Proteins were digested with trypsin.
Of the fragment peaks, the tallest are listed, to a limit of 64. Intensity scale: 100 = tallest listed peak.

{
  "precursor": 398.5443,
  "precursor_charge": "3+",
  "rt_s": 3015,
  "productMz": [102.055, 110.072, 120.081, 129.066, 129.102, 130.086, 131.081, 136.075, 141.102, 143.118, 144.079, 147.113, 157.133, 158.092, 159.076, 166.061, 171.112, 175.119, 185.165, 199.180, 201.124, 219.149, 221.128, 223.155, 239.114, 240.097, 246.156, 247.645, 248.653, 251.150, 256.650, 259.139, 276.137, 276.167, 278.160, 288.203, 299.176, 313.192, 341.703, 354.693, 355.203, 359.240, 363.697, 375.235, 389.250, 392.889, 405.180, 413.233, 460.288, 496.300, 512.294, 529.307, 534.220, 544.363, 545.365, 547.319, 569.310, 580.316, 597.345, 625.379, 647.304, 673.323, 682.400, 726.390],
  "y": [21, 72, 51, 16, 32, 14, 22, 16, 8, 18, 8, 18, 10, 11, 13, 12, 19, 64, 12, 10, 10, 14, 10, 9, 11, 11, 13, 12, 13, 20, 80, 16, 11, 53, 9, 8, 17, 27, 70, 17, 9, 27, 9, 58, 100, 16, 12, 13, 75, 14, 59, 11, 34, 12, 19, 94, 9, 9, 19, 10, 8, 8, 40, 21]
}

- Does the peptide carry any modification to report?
  Affirmative: oxidation on M1.

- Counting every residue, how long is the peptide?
  It contains 10 residues.

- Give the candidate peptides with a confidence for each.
  M(+15.99)KEELSALTR
Estimated confidence: high, 99%
Alternative assignments: none

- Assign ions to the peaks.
  y1 175.12; y2 276.17; y3 389.25; y4 460.29; y5 547.32; b2 276.14; b3 405.18; b4 534.22; b5 647.30; y1-17 158.09; y2-17 259.14; y5-18 529.31; imm. E 102.06
Probable second peptide in the scan: QQLVETHLAR, 3+, precursor 398.89. Ions: y2 246.16; y3 359.24; y4 496.30; y5 597.35; y6 726.39